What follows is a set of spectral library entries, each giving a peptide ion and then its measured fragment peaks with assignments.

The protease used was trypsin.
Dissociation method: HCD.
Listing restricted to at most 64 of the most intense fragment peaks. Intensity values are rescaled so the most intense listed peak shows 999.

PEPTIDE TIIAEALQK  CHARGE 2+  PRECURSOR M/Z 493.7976
(83.630, 34);
(86.095, 184) L/I immonium;
(91.953, 34);
(129.101, 73) y1-H2O;
(130.085, 38) y1-NH3;
(136.074, 71);
(143.117, 40);
(147.112, 68) y1;
(178.264, 61);
(183.548, 33);
(185.129, 38) internal-IA;
(185.164, 119);
(187.104, 39);
(187.143, 999) a2;
(215.138, 382) b2;
(227.172, 39);
(249.160, 47);
(258.145, 38) y2-NH3;
(260.197, 50);
(275.171, 93) y2;
(328.227, 38) b3;
(385.206, 84) internal-IAEA;
(388.256, 66) y3;
(459.286, 83) y4;
(496.288, 77);
(498.295, 46);
(513.338, 74);
(588.334, 135) y5;
(659.372, 324) y6;
(660.390, 55);
(672.061, 56);
(732.314, 53);
(755.406, 42);
(772.456, 687) y7;
(779.632, 47)
Confidence in the match: very strong, 99%